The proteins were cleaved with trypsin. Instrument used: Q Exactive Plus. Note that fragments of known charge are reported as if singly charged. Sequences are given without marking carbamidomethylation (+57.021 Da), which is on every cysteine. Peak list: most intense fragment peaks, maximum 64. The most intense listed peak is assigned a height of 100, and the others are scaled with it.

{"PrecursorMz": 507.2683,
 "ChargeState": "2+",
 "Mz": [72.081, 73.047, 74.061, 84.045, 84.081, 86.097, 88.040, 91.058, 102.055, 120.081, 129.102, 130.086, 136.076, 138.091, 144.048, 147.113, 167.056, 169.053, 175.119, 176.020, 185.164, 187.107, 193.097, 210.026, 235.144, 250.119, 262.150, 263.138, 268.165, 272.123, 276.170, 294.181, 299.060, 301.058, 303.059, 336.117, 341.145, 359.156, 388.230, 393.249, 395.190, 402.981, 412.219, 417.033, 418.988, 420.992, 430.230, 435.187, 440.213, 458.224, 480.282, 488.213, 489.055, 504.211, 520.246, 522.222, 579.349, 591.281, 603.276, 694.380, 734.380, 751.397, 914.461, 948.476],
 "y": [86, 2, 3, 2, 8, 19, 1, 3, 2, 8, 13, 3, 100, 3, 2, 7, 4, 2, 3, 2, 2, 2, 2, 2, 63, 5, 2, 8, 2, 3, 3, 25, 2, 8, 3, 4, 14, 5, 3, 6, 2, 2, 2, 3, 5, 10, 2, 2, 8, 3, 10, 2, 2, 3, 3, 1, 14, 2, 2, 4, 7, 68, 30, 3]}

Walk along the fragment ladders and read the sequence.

The precursor at m/z 507.2683, charge 2+, has a neutral mass of 1012.522 Da.

y ladder as read from the C-terminus, with water plus a proton (19.018) as the base:
y1 147.113: +128.095 = K
y2 294.181: +147.068 = F
y3 393.249: +99.068 = V
y4 480.282: +87.033 = S
y5 579.349: +99.067 = V
y6 694.380: +115.031 = D
y7 751.397: +57.017 = G
y8 914.461: +163.064 = Y
How far from the last y ion to MH+? 99.07 = V

b series, N-terminal end first, starting from the mass of a proton (1.007):
b2 263.138: +262.131 = a gap, perhaps V + Y
b4 435.187: +172.049 = a gap, perhaps D + G

The peptide assignment is VYGDVSVFK, for which the calculated mass is 1012.523 Da.

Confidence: very strong
Marked peaks:
72.081,immonium V
84.081,immonium K-NH3
88.040,immonium D
120.081,immonium F
129.102,y1-H2O
130.086,y1-NH3
136.076,immonium Y
147.113,y1
187.107,VS internal
235.144,a2
263.138,b2
272.123,GDV internal
276.170,y2-H2O
294.181,y2
336.117,YGD internal
359.156,GDVS internal
393.249,y3
435.187,b4
480.282,y4
579.349,y5
603.276,b6-H2O
694.380,y6
751.397,y7
914.461,y8